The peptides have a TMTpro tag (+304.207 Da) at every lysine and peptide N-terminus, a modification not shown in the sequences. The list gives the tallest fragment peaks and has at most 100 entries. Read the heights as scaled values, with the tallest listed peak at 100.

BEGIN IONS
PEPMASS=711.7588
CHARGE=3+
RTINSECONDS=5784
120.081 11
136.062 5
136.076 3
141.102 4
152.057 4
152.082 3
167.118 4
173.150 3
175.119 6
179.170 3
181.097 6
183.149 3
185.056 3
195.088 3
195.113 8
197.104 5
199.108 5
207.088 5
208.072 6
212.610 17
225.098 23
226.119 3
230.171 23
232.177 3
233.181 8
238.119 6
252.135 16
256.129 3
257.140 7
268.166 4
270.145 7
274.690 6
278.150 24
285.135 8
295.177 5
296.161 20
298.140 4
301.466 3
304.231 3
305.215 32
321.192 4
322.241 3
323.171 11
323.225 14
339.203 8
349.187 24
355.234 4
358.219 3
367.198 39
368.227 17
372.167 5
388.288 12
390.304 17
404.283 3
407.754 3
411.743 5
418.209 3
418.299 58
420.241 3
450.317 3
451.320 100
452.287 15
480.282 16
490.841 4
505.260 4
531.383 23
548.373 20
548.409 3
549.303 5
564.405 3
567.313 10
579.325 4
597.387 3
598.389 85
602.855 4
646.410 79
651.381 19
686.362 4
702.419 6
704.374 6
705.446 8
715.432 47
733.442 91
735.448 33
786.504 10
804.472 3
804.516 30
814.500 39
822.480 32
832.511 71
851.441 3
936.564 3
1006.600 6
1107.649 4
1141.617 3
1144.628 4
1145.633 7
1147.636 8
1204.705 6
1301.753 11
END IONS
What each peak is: 451.320 y1; 733.442 b4; 598.389 y2; 646.410 b3; 832.511 b5; 418.299 b1; 715.432 b4-H2O; 367.198 int PPTA; 814.500 b5-H2O; 735.448 y3; 822.480 y4; 305.215 cleaved tag; 804.516 a5; 278.150 int PPT-H2O; 531.383 b2; 225.098 int SH; 296.161 int PPT; 651.381 y9²⁺; 368.227 y3²⁺; 390.304 a1; 480.282 int PPTAI; 252.135 int PTA-H2O; 120.081 imm. F; 1301.753 y9; 567.313 int PPTAIS; 705.446 a4; 195.113 int PP; 285.135 int HF; 270.145 int PTA; 257.140 int HF-CO; 181.097 int PT-H2O; 1204.705 y8; 1006.600 y6; 199.108 int PT; 372.167 int SHF; 197.104 int SH-CO; 411.743 y4²⁺; 207.088 int SH-H2O; 602.855 y8²⁺; 1107.649 y7; 167.118 int PP-CO; 804.472 y4-H2O
Peptide call: LLDSVPPTAISHFK (99%)
Monoisotopic mass: 2132.2491 Da
Mass error: +2.6 ppm
Explained intensity: 75%
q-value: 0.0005
Taxon: Mus musculus
Residues the ladder does not order: A9-I10

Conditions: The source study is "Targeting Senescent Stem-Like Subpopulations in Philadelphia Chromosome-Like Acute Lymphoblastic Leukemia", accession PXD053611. Derived from Mus musculus. Sample details: run type: fraction series; material: leukemia cells from xenograft; health: CRLF2-rearranged Ph-like B-cell acute lymphoblastic leukemia; treatment: ruxolitinib in vivo; extract: TiO2 phosphopeptide enrichment; mixed channels: ruxolitinib 0, 3, 7, 28, 56 days in two xenograft models; fraction: 9. Digestion enzyme: trypsin. Fragmentation: HCD; instrument: Q Exactive HF.